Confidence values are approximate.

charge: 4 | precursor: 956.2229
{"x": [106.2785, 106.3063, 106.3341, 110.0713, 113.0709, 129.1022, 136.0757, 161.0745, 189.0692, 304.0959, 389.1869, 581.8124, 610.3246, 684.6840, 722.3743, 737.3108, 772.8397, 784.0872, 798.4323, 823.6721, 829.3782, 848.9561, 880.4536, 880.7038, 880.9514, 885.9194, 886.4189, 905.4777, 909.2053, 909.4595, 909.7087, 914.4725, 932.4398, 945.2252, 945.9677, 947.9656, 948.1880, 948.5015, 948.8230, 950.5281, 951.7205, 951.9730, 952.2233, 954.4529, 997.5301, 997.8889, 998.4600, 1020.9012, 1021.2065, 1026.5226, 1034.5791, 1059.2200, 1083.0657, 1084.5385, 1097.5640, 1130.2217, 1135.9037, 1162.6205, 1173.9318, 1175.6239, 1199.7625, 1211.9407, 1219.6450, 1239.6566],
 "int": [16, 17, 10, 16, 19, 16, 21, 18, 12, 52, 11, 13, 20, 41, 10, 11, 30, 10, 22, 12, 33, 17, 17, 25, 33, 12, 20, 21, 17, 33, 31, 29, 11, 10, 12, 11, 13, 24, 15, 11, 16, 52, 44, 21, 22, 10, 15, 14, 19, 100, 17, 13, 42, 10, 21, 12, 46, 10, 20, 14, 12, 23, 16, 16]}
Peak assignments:
ion	m/z
y14^2	798.4323
y15^2 +T	848.9561
y16^2 +M	914.4725
y18^2 +HS	1026.5226
y18^3	684.6840
y19^2 +I	1083.0657
y19^3	722.3743
y22^2 +EAI	1239.6566
y24^3 +HV	905.4777
y28^3	1059.2200
y29^3 +D	1097.5640
y30^3 +D	1135.9037
y31^4 +I	880.4536
y32^3 +D	1211.9407
y32^4	909.2053
b2 +GM	189.0692
b3 +D	304.0959
b14^2	772.8397
b15^2 +I	829.3782
b16^2 +I	885.9194
b17^2 +H	954.4529
a2	161.0745
precursor-18^4	951.7205
precursor-17^4	951.9730
imm(H)	110.0713
y31^4 13C	880.7038
y31^4 13C2	880.9514
b16^2 13C	886.4189
y32^4 13C	909.4595
y32^4 13C2	909.7087
precursor-17^4 13C	952.2233
Ranked matches:
1. GMDIDDDAFKHVEAIIHSMTPVERETPNLLNASR - highly likely
Molecular formula: C163H261N47O55S2; Mass error: +2.9 ppm; Bond coverage: 14 of 33; Measured neutral mass: 3820.862 Da

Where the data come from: Species listed for the study: Cellulophaga lytica and Pseudosulfitobacter pseudonitzschiae. Sample conditions: material: cells from agar colonies; medium: RMAR agar (1.2% agar). The enzyme used for digestion was trypsin. Fragmentation was carried out by HCD, with Orbitrap Exploris 480 as the instrument.